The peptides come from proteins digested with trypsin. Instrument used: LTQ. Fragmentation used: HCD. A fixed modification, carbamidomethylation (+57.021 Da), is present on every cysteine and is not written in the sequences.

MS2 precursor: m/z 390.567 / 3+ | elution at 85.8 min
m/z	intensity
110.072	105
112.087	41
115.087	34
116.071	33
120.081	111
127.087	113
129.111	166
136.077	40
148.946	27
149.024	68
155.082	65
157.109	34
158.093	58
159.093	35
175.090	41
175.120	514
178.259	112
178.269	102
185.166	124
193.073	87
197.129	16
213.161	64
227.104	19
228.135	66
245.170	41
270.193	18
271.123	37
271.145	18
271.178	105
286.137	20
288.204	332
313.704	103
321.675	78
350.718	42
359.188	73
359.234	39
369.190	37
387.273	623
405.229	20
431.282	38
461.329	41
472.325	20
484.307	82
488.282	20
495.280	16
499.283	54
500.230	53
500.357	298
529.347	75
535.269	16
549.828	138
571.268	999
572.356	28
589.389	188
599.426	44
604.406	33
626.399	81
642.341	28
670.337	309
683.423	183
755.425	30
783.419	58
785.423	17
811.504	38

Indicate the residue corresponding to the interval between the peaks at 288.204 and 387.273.
The step is 99.069; valine (V) has residue mass 99.068 and matches it.

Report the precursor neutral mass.
Taking the proton mass 1.00728 off the m/z and then multiplying by 3 gives 1168.679 Da.

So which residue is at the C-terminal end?
R, arginine.

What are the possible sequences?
{"AMRPDVLVIR": 0.99}

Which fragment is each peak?
112.087	Imm-R-NH3
157.109	y1-H2O
158.093	y1-NH3
175.090	a2
175.120	y1
185.166	internal VL-CO
213.161	internal VL
270.193	y2-H2O
271.178	y2-NH3
286.137	b5++
288.204	y2
359.188	b3
369.190	internal RPD
387.273	y3
484.307	y8++
500.230	internal MRPD
500.357	y4
549.828	y9++
571.268	b5
599.426	y5
642.341	a6
670.337	b6
755.425	a7
783.419	b7
811.504	y7

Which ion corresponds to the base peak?
The ion b5 gives the peak at m/z 571.268; it corresponds to the first 5 residues (AMRPD), charge 1+.